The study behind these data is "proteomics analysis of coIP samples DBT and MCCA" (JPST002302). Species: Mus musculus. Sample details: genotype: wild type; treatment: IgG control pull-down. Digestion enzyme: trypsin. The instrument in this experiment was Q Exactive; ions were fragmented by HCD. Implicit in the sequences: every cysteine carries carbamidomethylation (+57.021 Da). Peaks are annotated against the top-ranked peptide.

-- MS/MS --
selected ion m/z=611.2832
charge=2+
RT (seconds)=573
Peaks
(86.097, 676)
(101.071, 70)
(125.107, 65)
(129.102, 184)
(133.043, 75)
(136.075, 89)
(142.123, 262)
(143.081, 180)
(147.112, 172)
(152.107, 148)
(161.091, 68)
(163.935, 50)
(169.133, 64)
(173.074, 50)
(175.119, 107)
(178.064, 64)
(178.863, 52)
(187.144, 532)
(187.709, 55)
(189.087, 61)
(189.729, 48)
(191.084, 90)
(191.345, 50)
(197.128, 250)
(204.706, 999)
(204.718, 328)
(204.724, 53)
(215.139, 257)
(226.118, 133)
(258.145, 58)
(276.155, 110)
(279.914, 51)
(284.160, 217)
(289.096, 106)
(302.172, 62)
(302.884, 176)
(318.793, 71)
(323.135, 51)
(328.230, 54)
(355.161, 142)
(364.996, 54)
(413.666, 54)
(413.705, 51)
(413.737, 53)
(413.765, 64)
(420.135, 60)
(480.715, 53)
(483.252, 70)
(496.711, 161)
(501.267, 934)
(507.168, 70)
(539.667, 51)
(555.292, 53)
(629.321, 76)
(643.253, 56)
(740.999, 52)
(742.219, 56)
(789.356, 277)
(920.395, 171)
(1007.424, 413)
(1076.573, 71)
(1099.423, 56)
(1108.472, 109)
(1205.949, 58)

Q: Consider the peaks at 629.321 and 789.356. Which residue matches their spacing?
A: Taking the difference yields 160.035, in agreement with cysteine (C) with carbamidomethylation, residue mass 160.031.

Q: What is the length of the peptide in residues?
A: Residue count: 10.

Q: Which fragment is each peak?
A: y1 147.112 | y2 276.155 | y4 501.267 | y5 629.321 | y6 789.356 | y7 920.395 | y8 1007.424 | y9 1108.472 | b2 215.139 | b3 302.172 | y1-H2O 129.102 | y2-H2O 258.145 | y4-H2O 483.252 | b2-H2O 197.128 | b3-H2O 284.160 | a2 187.144 | TS-CO internal 161.091 | TS internal 189.087 | QP internal 226.118 | CQ internal 289.096 | PQE internal 355.161 | MCQ internal 420.135 | SMCQ internal 507.168 | imm L/I 86.097 | imm Q 101.071 | imm C(cam) 133.043

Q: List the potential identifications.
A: LTSMCQPQEK
Estimated confidence: 0.99
Alternative assignments: none close

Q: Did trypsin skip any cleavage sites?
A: Zero.

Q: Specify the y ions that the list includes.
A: y1, y2, y4, y5, y6, y7, y8 and y9.